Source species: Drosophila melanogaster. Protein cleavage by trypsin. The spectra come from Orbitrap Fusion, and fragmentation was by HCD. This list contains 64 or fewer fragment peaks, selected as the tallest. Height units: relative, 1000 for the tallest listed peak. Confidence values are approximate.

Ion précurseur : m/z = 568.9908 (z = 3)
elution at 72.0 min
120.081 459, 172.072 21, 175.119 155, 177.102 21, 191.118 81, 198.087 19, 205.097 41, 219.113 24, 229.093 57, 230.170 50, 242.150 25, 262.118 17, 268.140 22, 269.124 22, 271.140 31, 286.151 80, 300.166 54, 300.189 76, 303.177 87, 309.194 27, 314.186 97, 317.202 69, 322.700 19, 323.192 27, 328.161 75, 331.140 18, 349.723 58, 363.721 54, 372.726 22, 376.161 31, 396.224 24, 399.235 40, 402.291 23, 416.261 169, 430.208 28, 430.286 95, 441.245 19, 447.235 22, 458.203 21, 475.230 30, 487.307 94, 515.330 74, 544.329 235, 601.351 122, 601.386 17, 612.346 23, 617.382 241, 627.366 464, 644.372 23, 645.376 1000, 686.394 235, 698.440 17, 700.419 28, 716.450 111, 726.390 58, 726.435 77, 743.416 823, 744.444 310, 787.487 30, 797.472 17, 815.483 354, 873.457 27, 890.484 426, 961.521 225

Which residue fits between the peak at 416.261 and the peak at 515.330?
The observed gap, 99.069, agrees with the residue mass of valine (V), 99.068.

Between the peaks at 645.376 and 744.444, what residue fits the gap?
The spacing of 99.068 matches valine (V), whose residue mass is 99.068.

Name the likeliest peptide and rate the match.
(+229.16)-SLGGTVAFGGNVIQR
ID confidence: 99%
Runners-up: none found

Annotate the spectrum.
* 175.119 = y1
* 303.177 = y2
* 416.261 = y3
* 515.330 = y4
* 686.394 = y6
* 743.416 = y7
* 890.484 = y8
* 961.521 = y9
* 317.202 = b1
* 430.286 = b2
* 487.307 = b3
* 544.329 = b4
* 645.376 = b5
* 744.444 = b6
* 815.483 = b7
* 286.151 = y2-17
* 399.235 = y3-17
* 612.346 = y5-17
* 726.390 = y7-17
* 873.457 = y8-17
* 627.366 = b5-18
* 726.435 = b6-18
* 797.472 = b7-18
* 402.291 = a2
* 617.382 = a5
* 716.450 = a6
* 787.487 = a7
* 172.072 = internal-GN
* 177.102 = internal-FG-28
* 191.118 = internal-AF-28
* 205.097 = internal-FG
* 219.113 = internal-AF
* 229.093 = internal-GGN
* 242.150 = internal-IQ
* 262.118 = internal-FGG
* 271.140 = internal-GNV
* 328.161 = internal-GGNV
* 376.161 = internal-FGGN
* 120.081 = immonium F
* 230.170 = whole tag

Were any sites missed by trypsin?
No missed cleavages.

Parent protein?
aldehyde dehydrogenase (NAD(+)) (Aldh7A1, Q8SXQ1), residues 389 to 403.

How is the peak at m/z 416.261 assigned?
m/z 416.261 corresponds to y3, i.e. the last 3 residues (IQR), charge 1+.

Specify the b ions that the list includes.
b1, b2, b3, b4, b5, b6 and b7.